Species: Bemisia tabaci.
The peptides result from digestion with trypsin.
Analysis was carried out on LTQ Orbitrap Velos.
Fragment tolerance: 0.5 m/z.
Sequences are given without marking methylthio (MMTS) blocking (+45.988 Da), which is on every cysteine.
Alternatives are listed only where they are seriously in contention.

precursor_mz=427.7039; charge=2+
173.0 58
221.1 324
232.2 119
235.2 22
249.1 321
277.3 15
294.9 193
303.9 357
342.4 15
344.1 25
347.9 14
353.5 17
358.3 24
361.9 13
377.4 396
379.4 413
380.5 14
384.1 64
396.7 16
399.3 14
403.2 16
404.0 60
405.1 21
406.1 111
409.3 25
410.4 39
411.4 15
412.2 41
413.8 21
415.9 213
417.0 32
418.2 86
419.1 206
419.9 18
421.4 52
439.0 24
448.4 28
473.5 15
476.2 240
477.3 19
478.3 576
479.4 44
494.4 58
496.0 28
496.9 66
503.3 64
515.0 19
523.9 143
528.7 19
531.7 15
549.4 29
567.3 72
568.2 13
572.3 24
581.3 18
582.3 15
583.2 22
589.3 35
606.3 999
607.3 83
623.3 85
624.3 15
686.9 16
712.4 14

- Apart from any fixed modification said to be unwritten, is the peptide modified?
  No, there is none to report.

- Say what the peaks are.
  606.3 y5, 478.3 y4, 303.9 y5²⁺, 221.1 a2, 249.1 b2, 476.2 b4, 232.2 y2, 623.3 b5, 607.3 y5 isotope, 479.4 y4 isotope, 589.3 y5-NH3, 477.3 b4 isotope, 624.3 b5 isotope

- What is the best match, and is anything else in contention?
  CVQVFGR
Est. probability: 0.99

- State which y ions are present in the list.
  y2, y4 and y5.

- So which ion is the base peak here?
  The ion observed at m/z 606.3 is y5. It represents the last 5 residues (QVFGR), charge 1+.